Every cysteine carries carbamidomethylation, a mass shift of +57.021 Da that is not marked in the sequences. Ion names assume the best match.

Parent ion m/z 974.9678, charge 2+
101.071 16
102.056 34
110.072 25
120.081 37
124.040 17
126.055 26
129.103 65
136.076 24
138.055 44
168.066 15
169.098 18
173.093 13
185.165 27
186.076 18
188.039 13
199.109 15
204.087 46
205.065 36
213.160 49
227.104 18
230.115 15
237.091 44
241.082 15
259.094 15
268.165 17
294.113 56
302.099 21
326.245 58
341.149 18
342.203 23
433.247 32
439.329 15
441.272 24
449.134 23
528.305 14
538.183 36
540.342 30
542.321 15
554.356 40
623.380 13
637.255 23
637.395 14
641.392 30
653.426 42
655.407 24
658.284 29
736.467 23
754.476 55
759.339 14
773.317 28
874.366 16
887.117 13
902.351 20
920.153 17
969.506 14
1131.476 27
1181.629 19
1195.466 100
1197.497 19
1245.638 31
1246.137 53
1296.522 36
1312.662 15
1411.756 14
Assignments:
immonium Q 101.071
immonium E 102.056
y2-64 173.093
a2 185.165
b2 213.160
y3-64 230.115
y2 237.091
y3 294.113
internal-DEG 302.099
b3 326.245
internal-PDQ 341.149
internal-LLD 342.203
b4 439.329
internal-VLLD 441.272
internal-DEGM[Oxidation] 449.134
y5 538.183
b5 554.356
y6 637.255
b6 653.426
b7-18 736.467
b7 754.476
y11 1195.466
y12 1296.522
b13 1411.756
ID: LVLLDVTPDQSMVDEGM[Oxidation]A
Match confidence: 0.99
Molecular formula: C82H137N19O31S2
Calculated mass: 1947.9169 Da
Explained intensity: 46%
From protein: Isoleucine--tRNA ligase, cytoplasmic (IARS1, P41252)
Species: Homo sapiens
Observed mass: 1947.921 Da
Residues the ladder does not order: L1-V2, P8-M12, D14-E15, M17-A18

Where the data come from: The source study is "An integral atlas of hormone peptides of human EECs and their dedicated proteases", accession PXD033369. The specimen is from Homo sapiens. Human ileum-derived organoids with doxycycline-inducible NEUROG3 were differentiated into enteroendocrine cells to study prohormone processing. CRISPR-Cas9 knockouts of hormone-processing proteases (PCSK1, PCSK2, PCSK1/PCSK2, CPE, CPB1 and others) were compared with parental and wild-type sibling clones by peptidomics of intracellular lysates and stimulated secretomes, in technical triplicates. Lysates: urea lysis, methanol/chloroform peptide extraction; supernatants acidified. Reduction/alkylation, Oasis HLB SPE. Nano-LC C18 (Poroshell 50 cm), 95 min gradient, Orbitrap Exploris 480 DDA, stepped HCD. Recorded for this sample: genotype: wild type. Enzyme field: none; sample not digested. The data come from Orbitrap Exploris 480.